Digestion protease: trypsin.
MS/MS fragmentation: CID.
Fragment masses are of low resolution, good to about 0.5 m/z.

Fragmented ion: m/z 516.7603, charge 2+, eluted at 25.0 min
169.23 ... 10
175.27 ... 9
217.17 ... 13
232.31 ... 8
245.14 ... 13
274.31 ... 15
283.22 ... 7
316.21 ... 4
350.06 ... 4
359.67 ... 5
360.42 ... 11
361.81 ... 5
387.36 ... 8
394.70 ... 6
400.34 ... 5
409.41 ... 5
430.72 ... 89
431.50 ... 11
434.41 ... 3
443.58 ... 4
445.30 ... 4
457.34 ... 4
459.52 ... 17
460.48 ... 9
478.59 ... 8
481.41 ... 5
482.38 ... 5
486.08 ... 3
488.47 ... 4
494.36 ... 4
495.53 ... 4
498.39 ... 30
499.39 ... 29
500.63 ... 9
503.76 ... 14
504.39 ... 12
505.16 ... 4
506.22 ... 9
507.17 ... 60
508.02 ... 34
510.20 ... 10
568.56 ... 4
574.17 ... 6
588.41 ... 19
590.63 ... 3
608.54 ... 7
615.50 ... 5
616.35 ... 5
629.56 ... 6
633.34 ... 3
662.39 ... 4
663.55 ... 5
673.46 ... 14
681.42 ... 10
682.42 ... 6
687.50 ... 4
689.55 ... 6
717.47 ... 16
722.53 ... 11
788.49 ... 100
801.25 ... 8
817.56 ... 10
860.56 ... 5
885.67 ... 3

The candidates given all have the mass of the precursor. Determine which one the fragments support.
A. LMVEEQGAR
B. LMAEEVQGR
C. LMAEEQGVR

LMAEEVQGR, option B.

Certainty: high
Fragment ions:
788.49,y7
588.41,y5
459.52,y4
717.47,y6
673.46,b6
245.14,b2
217.17,a2
360.42,y3
175.27,y1
232.31,y2
316.21,b3
445.30,b4